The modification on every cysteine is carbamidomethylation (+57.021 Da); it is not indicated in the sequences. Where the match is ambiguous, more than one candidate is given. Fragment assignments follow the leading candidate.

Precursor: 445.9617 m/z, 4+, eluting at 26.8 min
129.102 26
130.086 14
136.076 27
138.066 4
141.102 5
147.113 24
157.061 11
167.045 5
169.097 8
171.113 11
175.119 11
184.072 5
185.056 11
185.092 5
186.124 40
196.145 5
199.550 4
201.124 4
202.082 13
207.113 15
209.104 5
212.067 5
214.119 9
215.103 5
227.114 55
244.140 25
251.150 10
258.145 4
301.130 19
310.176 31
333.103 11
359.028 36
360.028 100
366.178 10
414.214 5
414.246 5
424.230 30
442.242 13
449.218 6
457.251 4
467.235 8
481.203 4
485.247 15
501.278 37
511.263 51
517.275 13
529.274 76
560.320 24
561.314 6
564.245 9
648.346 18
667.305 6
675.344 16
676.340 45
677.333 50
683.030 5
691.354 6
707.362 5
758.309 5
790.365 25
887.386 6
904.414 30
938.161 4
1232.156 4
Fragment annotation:
mz,ion
147.11,y1 +K
310.18,y2 +Y
560.32,y4 +IH
675.34,y5 +D
790.37,y6 +D
904.41,y7 +N
244.14,b2 +SR
442.24,b4 +PT
529.27,b5 +S
676.34,b6 +F
129.10,y1-H2O
130.09,y1-NH3
887.39,y7-NH3
227.11,b2-NH3
424.23,b4-H2O
511.26,b5-H2O
414.25,a4
501.28,a5
648.35,a6
184.07,internal-SN-H2O
202.08,internal-SN
251.15,internal-IH
301.13,internal-HY
366.18,internal-DIH
414.21,internal-IHY
481.20,internal-DDIH
136.08,immonium Y
Match: SRPTSFSNNDDIHYK, probability 0.99
Modifications: none; Molecular formula: C76H113N23O27; Theoretical neutral mass: 1779.8176 Da; Precursor error: +0.0 ppm; Intensity explained: 58%; Measured neutral mass: 1779.818 Da; Order not shown by the fragments: S1-R2, P3-T4, S7-N8, I12-H13

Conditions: The sample was sourced from Schistosoma mansoni. Experimental condition: material: esophageal fragment; time: adult, 45 days after mouse infection. Digestion was done with trypsin.